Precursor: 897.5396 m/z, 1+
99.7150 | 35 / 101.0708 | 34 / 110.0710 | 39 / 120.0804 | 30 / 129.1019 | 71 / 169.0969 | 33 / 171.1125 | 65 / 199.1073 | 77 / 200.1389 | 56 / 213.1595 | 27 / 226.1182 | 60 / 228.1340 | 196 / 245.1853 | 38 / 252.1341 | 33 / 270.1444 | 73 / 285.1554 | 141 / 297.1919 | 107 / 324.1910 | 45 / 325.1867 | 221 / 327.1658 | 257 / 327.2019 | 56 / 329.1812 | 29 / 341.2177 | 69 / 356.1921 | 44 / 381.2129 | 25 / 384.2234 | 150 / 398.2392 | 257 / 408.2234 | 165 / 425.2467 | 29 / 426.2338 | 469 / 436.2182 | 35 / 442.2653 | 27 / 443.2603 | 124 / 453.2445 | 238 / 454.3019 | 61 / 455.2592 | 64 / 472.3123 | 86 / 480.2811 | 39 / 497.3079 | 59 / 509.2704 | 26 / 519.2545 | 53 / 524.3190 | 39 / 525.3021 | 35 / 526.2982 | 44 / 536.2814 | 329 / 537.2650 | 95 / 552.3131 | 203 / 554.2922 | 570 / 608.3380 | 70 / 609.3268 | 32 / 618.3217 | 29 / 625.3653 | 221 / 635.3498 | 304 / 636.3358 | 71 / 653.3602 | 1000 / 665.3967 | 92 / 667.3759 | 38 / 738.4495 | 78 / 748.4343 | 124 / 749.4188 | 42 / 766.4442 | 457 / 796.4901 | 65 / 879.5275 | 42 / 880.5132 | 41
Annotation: 245.1853: y2, 472.3123: y4, 796.4901: y8, 199.1073: b2, 270.1444: b3, 327.1658: b4, 426.2338: b5, 554.2922: b6, 653.3602: b7, 766.4442: b8, 454.3019: y4-H2O, 408.2234: b5-H2O, 536.2814: b6-H2O, 537.2650: b6-NH3, 635.3498: b7-H2O, 636.3358: b7-NH3, 748.4343: b8-H2O, 749.4188: b8-NH3, 171.1125: a2, 398.2392: a5, 526.2982: a6, 625.3653: a7, 738.4495: a8, 879.5275: precursor-H2O, 880.5132: precursor-NH3, 169.0969: int. PA, 200.1389: int. VQ-CO, 213.1595: int. VI, 226.1182: int. PAG, 228.1340: int. VQ, 285.1554: int. GVQ, 325.1867: int. PAGV, 327.2019: int. VQV, 341.2177: int. QVI, 356.1921: int. AGVQ, 384.2234: int. GVQV, 453.2445: int. PAGVQ, 552.3131: int. PAGVQV, 101.0708: immonium Q
Interpretation: TPAGVQVIL
P(correct): 99%
Modified residues: none
Monoisotopic mass: 896.5331 Da
Precursor error: -0.9 ppm
Matched intensity: 84%
Bond coverage: 8 of 8
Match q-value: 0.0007
Measured neutral mass: 896.532 Da
Residues the ladder does not order: none

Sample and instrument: The sample comes from Homo sapiens. Recorded for this sample: strain: LP-1; material: cell line MHC class I immunopeptides; extract: 50% acetonitrile C18 elution. No protease was used to prepare these peptides. Spectra were acquired by HCD fragmentation; the instrument was Q Exactive.